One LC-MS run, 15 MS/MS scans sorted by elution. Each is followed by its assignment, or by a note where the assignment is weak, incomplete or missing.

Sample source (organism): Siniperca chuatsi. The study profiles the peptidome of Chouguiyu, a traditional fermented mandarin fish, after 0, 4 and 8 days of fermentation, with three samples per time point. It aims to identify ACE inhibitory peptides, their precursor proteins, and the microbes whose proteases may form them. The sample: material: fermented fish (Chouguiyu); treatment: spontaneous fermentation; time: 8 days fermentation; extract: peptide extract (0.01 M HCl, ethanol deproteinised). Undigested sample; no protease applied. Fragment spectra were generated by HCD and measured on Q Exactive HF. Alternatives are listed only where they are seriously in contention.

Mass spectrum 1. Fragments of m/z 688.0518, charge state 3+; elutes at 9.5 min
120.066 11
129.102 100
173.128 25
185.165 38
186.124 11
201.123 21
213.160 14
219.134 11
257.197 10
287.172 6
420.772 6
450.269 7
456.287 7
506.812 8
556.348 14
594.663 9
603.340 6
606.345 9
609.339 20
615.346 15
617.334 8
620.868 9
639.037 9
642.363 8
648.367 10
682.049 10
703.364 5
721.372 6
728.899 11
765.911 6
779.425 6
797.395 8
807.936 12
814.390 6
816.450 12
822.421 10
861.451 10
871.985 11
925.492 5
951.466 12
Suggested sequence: LVKKEGGKATVETDTGKTVT
Est. probability: 0.99
Monoisotopic mass: 2061.1317 Da; Bond coverage: 15 of 19
Peak labels: y1+ 120.066, y2+ 219.134, y6+ 606.345, y7+ 721.372, y8+ 822.421, y9+ 951.466, y16++ 797.395, y17++ 861.451, y18++ 925.492, y18+++ 617.334, b2+ 213.160, b8++ 420.772, b9++ 456.287, b10++ 506.812, b11++ 556.348, b12++ 620.868, b14++ 728.899, b15++ 779.425, b16++ 807.936, b17++ 871.985, y2-H2O+ 201.123, y7-H2O+ 703.364, a2+ 185.165, prec-H2O+++ 682.049, internal GK 186.124, internal KK 257.197, internal TGK 287.172

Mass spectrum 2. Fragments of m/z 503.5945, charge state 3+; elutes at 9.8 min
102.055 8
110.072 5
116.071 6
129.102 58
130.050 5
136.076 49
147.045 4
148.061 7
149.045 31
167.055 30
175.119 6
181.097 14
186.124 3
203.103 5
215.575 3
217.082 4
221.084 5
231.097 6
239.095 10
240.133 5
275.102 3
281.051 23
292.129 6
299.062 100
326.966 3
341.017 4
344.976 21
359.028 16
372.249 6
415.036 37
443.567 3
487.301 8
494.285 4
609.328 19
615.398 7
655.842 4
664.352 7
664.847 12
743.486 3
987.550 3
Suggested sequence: YQTEEDKKNVVR
Est. probability: 0.99
Monoisotopic mass: 1507.7631 Da; Bond coverage: 6 of 11
Peak labels: y1+ 175.119, y4+ 487.301, y5+ 615.398, y6+ 743.486, y6++ 372.249, y8+ 987.550, y8++ 494.285, y10++ 609.328, b2+ 292.129, y11-H2O++ 664.352, y11-NH3++ 664.847, b2-NH3+ 275.102, E immonium 102.055, Y immonium 136.076

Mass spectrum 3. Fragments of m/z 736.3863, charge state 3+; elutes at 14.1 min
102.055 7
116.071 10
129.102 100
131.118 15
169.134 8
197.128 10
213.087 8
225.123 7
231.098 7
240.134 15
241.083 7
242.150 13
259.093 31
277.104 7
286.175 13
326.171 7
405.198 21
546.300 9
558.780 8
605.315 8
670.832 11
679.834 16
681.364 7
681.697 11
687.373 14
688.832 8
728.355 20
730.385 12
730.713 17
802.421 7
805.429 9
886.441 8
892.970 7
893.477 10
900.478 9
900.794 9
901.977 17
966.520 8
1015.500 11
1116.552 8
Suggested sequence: KEGGKATVETDTGKTVTVKEE
Est. probability: 0.90
Monoisotopic mass: 2206.1329 Da; Bond coverage: 6 of 20
Peak labels: y2+ 277.104, y3+ 405.198, y5+ 605.315, y7+ 805.429, y10++ 546.300, b9+ 900.478, b11+ 1116.552, b11++ 558.780, b18++ 901.977, y2-H2O+ 259.093, b2-H2O+ 240.134, b18-H2O++ 892.970, prec-H2O+++ 730.385, prec-NH3+++ 730.713, E immonium 102.055, b18-H2O++ M+1 893.477

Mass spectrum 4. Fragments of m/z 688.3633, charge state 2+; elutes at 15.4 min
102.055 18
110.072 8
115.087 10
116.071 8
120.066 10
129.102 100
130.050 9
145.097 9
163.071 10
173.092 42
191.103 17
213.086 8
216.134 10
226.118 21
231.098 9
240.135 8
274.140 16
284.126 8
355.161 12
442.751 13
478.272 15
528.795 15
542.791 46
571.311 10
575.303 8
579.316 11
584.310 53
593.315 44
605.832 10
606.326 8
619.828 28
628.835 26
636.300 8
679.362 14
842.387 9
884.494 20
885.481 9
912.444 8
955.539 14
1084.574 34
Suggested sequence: KAGARALTDAETAT
Est. probability: 0.90
Monoisotopic mass: 1374.7103 Da; Bond coverage: 5 of 13; Protein: Parvalbumin (D2KQG1)
Peak labels: y1+ 120.066, y2+ 191.103, b9+ 884.494, b9++ 442.751, b10+ 955.539, b10++ 478.272, b11+ 1084.574, b11++ 542.791, b12++ 593.315, b13++ 628.835, y1-H2O+ 102.055, y2-H2O+ 173.092, y3-H2O+ 274.140, b3-NH3+ 240.135, b12-H2O++ 584.310, b13-H2O++ 619.828, prec-H2O++ 679.362, internal ET-H2O 213.086, internal ET 231.098

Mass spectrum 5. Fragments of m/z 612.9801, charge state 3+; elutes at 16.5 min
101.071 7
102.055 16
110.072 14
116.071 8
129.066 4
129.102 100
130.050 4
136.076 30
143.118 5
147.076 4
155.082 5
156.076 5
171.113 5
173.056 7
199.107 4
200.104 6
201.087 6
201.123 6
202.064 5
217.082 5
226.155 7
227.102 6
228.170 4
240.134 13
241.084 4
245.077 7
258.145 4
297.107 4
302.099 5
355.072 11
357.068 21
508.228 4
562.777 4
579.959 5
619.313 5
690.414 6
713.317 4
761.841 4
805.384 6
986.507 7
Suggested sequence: VKEEDIHPRNPPKYD
Est. probability: 0.90
Monoisotopic mass: 1835.9166 Da; Bond coverage: 5 of 14
Peak labels: y2+ 297.107, y5+ 619.313, y8+ 986.507, y13++ 805.384, y14+++ 579.959, b2+ 228.170, E immonium 102.055, H immonium 110.072, Y immonium 136.076

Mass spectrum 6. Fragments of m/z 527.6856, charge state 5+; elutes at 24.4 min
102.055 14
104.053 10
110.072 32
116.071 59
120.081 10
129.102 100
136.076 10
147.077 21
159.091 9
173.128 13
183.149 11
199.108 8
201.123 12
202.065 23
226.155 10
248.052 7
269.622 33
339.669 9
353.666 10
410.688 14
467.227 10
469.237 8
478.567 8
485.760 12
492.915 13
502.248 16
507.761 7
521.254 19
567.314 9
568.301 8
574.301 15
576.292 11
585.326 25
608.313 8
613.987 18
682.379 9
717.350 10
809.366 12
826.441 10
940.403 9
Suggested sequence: KDLLDPIISDRHGGYKPTDKHKT
Est. probability: 0.60
Peak labels: y7+ 826.441, y15+++ 576.292, y16+++ 613.987, b5+ 585.326, b6+ 682.379, y1-H2O+ 102.055, y2-NH3++ 116.071, b5-H2O+ 567.314, b5-NH3+ 568.301, H immonium 110.072, Y immonium 136.076

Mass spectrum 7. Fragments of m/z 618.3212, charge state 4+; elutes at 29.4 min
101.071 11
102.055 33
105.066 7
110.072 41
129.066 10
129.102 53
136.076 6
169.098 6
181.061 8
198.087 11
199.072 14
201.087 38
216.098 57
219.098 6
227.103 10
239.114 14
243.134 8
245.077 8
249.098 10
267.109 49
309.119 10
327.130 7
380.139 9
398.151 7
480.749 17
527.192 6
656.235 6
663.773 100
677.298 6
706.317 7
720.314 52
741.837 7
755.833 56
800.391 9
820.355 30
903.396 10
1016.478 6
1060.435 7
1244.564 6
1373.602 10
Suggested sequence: KKEVKEEPAEAVGDWRKNIED
Est. probability: 0.60
Peak labels: y7++ 480.749, y14++ 800.391, b2++ 129.102, y2-H2O+ 245.077, E immonium 102.055

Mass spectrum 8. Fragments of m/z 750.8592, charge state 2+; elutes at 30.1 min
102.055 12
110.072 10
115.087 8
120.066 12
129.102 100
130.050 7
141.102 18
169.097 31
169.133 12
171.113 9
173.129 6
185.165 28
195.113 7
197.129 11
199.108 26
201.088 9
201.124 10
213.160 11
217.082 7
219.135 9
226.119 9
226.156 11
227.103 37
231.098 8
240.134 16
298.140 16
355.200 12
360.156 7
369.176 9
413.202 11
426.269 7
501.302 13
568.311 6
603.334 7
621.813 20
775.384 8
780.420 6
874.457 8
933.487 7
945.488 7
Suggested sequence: EEPAEAVGDWRKN
Est. probability: 0.90
Monoisotopic mass: 1499.7005 Da; Bond coverage: 5 of 12; Protein: Troponin I (B9VJM2)
Peak labels: y4+ 603.334, y6+ 775.384, y7+ 874.457, y8+ 945.488, y11++ 621.813, a1+ 102.055, a2+ 231.098

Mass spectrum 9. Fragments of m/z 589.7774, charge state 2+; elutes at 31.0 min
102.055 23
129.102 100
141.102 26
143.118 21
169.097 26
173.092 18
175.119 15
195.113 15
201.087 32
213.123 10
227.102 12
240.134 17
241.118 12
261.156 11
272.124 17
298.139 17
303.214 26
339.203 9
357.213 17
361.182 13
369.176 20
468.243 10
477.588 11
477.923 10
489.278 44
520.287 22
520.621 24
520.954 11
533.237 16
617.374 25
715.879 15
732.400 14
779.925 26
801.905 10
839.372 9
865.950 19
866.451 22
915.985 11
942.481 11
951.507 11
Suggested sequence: IPEGQFMDNK
Est. probability: 0.90
Monoisotopic mass: 1177.5438 Da; Bond coverage: 3 of 9
Peak labels: y2+ 261.156, y7+ 839.372, y9++ 533.237, y1-H2O+ 129.102, E immonium 102.055

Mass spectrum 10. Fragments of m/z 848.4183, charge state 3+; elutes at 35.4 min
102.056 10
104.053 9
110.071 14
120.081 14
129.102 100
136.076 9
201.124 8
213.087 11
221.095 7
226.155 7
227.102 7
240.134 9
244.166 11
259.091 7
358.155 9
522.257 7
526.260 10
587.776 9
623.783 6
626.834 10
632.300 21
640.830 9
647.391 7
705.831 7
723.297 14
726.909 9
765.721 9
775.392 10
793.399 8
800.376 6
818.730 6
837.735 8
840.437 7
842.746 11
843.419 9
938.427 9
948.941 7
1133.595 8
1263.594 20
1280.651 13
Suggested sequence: KLNYKVEEEFPDLSKHNNHMA
Est. probability: 0.90
Monoisotopic mass: 2542.2275 Da; Bond coverage: 8 of 20; Protein: creatine kinase (C7ASM1)
Peak labels: y2+ 221.095, y3+ 358.155, y6+ 723.297, y8+ 938.427, y9++ 526.260, y11+ 1263.594, y11++ 632.300, y12++ 705.831, y16++ 948.941, b5+ 647.391, b9+ 1133.595, b10+ 1280.651, b10++ 640.830, y11-NH3++ 623.783, prec-NH3+++ 842.746, internal LS 201.124, internal PD 213.087, internal EE 259.091, E immonium 102.056, M immonium 104.053, H immonium 110.071, F immonium 120.081, Y immonium 136.076

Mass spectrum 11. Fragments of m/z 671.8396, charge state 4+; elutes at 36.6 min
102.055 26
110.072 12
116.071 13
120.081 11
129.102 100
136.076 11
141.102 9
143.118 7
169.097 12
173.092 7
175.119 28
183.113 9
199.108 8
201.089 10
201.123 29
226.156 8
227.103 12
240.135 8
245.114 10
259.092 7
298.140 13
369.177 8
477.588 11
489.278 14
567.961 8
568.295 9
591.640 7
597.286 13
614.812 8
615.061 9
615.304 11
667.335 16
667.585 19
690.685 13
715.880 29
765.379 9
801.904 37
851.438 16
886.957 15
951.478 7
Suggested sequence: EVKEEPAEAVGDWRKNIEDKADR
Est. probability: 0.90
Monoisotopic mass: 2683.3202 Da; Bond coverage: 9 of 22; Protein: Troponin I (B9VJM2)
Peak labels: y1+ 175.119, y4+ 489.278, y11++ 715.880, y11+++ 477.588, y13++ 801.904, y14++ 851.438, y14+++ 567.961, y15++ 886.957, y15+++ 591.640, y16++ 951.478, y18+++ 690.685, y21++++ 614.812, b5+ 615.304, b5-H2O+ 597.286, b7-H2O+ 765.379, a1+ 102.055, a2+ 201.123, prec-H2O++++ 667.335, prec-NH3++++ 667.585, internal PA-CO 141.102, internal PA 169.097, internal AE-CO 173.092, internal EP-CO 199.108, internal AE 201.089, internal EP 227.103, internal EE 259.092, internal EPA 298.140, internal PAEA 369.177, y14+++ M+1 568.295, y21++++ M+1 615.061

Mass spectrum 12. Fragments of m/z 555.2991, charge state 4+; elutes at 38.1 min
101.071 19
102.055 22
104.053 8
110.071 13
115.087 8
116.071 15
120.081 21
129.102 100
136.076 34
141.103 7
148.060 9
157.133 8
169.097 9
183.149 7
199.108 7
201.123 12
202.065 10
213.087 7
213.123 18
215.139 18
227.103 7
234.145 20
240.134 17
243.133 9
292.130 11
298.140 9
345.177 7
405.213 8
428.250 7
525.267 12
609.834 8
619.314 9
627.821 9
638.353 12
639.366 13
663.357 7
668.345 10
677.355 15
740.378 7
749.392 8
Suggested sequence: LEKNKDPLNDSVVQLYQKS
Est. probability: 0.90
Monoisotopic mass: 2217.1641 Da; Bond coverage: 6 of 18
Peak labels: y2+ 234.145, y4+ 525.267, y5+ 638.353, b2+ 243.133, b11++ 627.821, b12++ 677.355, y3-NH3+ 345.177, b12-H2O++ 668.345, a2+ 215.139, internal QLY 405.213, Q immonium 101.071, E immonium 102.055, Y immonium 136.076

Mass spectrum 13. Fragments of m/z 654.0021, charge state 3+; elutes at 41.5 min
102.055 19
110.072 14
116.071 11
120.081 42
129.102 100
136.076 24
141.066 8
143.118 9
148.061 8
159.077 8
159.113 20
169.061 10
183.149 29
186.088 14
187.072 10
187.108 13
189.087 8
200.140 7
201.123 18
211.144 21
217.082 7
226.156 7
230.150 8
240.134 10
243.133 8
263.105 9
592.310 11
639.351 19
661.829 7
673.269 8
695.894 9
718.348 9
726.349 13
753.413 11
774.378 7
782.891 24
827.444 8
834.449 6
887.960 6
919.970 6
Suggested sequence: ANPLLEAYGNAKTVRNDN
Est. probability: 0.90
Monoisotopic mass: 1958.9810 Da; Bond coverage: 5 of 17
Peak labels: y6+ 718.348, y12++ 661.829, y13++ 726.349, y14++ 782.891, y16++ 887.960, y16+++ 592.310, b2+ 186.088, y14-NH3++ 774.378, b2-NH3+ 169.061, E immonium 102.055, Y immonium 136.076

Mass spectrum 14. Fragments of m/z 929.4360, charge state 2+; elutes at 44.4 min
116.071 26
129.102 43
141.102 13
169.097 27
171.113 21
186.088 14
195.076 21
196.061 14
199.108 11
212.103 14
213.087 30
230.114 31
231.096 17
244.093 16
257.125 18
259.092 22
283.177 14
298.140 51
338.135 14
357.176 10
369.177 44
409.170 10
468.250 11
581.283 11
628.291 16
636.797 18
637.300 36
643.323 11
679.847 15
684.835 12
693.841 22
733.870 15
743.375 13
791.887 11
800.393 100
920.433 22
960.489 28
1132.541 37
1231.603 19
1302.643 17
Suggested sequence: EEPAEAVGDWRKNIED
Est. probability: 0.90
Monoisotopic mass: 1856.8541 Da; Bond coverage: 6 of 15; Protein: Troponin I (B9VJM2)
Peak labels: y7+ 960.489, y9+ 1132.541, y10+ 1231.603, y11+ 1302.643, y14++ 800.393, b2+ 259.092, b12++ 684.835, y14-NH3++ 791.887, b3-H2O+ 338.135, b4-H2O+ 409.170, a2+ 231.096, prec-H2O++ 920.433, internal EPA 298.140, internal NIE 357.176, internal PAEA 369.177

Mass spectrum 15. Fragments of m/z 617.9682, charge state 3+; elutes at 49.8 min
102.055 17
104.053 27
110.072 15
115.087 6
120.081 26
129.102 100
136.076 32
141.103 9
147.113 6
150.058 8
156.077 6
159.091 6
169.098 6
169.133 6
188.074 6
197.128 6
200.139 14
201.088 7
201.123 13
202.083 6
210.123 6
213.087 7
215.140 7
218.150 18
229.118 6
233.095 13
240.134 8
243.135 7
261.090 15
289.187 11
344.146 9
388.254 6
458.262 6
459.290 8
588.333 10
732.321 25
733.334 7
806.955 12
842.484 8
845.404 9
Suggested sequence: KMEIDDLSSNMEAVAKA
Est. probability: 0.90
Monoisotopic mass: 1850.8754 Da; Bond coverage: 7 of 16
Peak labels: y2+ 218.150, y3+ 289.187, y4+ 388.254, y5+ 459.290, y6+ 588.333, b6+ 732.321, b7+ 845.404, y2-H2O+ 200.139, y2-NH3+ 201.123, internal IDD 344.146, E immonium 102.055, M immonium 104.053